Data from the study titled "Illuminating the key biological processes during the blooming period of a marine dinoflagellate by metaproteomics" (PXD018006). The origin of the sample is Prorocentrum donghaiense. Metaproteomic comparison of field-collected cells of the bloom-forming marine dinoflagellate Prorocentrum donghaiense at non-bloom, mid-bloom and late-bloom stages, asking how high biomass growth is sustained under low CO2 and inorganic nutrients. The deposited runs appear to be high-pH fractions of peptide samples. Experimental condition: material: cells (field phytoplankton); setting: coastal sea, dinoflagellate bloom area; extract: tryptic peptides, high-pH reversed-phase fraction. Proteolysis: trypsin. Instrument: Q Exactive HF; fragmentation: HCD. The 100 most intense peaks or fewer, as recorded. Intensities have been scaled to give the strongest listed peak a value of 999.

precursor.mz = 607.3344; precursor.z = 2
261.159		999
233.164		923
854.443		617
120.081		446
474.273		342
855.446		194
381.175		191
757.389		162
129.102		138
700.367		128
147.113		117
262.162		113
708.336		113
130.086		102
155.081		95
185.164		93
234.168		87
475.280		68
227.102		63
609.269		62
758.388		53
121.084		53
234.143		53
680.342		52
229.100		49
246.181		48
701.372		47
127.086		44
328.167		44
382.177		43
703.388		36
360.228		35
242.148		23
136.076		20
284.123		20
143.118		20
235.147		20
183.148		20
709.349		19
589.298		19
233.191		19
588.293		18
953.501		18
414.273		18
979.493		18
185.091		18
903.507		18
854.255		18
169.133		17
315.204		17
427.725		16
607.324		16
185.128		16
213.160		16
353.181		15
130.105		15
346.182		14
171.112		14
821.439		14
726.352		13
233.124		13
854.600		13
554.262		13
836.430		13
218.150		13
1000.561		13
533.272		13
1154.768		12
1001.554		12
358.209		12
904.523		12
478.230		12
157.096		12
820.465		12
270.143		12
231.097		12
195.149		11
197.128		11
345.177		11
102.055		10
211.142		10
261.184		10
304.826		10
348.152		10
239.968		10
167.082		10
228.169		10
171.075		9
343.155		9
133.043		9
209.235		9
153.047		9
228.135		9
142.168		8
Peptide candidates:
#1 FLVPGPEPMVK, 99%
Molecular formula: C58H92N12O14S; Mass error: -2.8 ppm; Share of listed intensity explained: 85%; Measured neutral mass: 1212.654 Da; Order taken from the database: F1-L2, P6-E7, P8-M9
Fragment matches:
immonium E	102.055
immonium F	120.081
immonium F M+1	121.084
int PG-CO	127.086
y1-H2O	129.102
y1-NH3	130.086
y1-H2O M+1	130.105
y1	147.113
int PG	155.081
int VP-CO	169.133
int LV-CO	185.164
int VP	197.128
int LV	213.160
int PE	227.102
y2-H2O	228.169
int PM	229.100
a2	233.164
a2 M+1	234.168
y2	246.181
b2	261.159
b2 M+1	262.162
int GPE	284.123
int PMV	328.167
b3	360.228
int PGPE	381.175
int PGPE M+1	382.177
y8^2	427.725
y4	474.273
y4 M+1	475.280
int PGPEP	478.230
int PEPMV	554.262
int PGPEPM	609.269
y6	700.367
y6 M+1	701.372
y7	757.389
y7 M+1	758.388
y8-H2O	836.430
y8	854.443
y8 M+1	855.446